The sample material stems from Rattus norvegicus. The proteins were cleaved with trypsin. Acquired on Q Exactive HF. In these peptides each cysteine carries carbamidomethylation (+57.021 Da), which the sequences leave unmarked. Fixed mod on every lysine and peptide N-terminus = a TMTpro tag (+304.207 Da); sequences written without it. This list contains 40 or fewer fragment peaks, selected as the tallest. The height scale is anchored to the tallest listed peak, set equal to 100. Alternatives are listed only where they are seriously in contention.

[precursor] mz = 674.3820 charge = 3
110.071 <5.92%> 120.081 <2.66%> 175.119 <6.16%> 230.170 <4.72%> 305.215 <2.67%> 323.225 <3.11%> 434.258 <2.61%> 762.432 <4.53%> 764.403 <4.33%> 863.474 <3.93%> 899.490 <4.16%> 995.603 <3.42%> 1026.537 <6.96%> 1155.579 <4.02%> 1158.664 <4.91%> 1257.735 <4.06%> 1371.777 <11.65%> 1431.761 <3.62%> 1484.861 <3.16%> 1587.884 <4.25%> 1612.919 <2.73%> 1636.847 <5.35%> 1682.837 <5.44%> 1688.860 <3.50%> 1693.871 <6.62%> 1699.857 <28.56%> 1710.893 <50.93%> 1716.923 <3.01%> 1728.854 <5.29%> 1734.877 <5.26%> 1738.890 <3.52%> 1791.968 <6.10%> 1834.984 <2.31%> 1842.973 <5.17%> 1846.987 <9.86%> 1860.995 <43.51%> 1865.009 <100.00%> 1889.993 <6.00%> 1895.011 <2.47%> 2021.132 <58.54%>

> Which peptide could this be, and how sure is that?
1) EKEYVNIQSFR	almost certain, 99%

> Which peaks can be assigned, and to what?
2021.132,parent
1371.777,b6
1026.537,y8
175.119,y1
1158.664,b4
764.403,y6
1587.884,y10
1257.735,b5
1155.579,y9
863.474,y7
995.603,b3
1484.861,b7
1612.919,b8
305.215,cleaved tag
120.081,immonium F
434.258,b1

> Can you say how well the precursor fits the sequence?
The m/z calculates to 674.3819, so the error is +0.1 ppm.

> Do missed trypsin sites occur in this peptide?
1: after K2.

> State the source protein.
Inositol polyphosphate 5-phosphatase OCRL (Ocrl, D3ZGS3), residues 232 to 242.

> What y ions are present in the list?
y1, y6, y7, y8, y9 and y10.